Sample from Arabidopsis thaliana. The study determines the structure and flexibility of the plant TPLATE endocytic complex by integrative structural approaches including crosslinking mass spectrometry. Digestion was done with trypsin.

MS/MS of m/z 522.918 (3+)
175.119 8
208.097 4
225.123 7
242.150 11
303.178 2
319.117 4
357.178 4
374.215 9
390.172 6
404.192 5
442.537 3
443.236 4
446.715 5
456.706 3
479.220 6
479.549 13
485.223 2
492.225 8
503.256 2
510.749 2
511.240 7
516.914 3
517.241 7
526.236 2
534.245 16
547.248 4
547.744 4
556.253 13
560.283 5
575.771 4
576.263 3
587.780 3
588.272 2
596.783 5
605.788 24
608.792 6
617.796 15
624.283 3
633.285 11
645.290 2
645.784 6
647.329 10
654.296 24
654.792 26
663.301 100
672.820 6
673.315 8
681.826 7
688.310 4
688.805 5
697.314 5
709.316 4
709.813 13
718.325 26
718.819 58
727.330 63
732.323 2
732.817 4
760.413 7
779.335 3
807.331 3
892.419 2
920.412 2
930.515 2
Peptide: unidentified
Precursor neutral mass: 1565.732 Da